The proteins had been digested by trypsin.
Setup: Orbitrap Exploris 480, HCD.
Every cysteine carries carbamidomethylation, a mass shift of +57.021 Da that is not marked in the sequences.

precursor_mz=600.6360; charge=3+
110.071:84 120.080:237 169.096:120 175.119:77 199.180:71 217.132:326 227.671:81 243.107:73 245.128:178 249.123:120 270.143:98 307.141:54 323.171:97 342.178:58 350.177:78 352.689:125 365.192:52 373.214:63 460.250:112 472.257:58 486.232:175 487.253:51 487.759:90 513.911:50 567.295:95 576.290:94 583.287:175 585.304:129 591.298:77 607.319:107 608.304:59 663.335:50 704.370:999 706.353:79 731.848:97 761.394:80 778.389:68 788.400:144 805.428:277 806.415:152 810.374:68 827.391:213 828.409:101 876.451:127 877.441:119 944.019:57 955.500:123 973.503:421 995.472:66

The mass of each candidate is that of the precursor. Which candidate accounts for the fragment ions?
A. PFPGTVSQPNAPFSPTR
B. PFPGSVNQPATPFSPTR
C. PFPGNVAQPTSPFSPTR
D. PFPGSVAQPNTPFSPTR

B fits best.

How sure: 0.99
Assigned peaks: immonium F = 120.08 | PA internal = 169.10 | y(1) = 175.12 | a(2) = 217.13 | NQ internal = 243.11 | b(2) = 245.13 | PAT internal = 270.14 | b(3) = 342.18 | y(6)^2 = 352.69 | y(3) = 373.21 | y(4) = 460.25 | b(5) = 486.23 | y(9)^2 = 487.25 | b(6)-18 = 567.30 | b(6) = 585.30 | y(5) = 607.32 | y(11)^2 = 608.30 | y(6) = 704.37 | y(15)^2 = 778.39 | y(7)-17 = 788.40 | y(7) = 805.43 | b(8)-17 = 810.37 | b(8) = 827.39 | y(8) = 876.45 | y(9)-18 = 955.50 | y(9) = 973.50 | b(10) = 995.47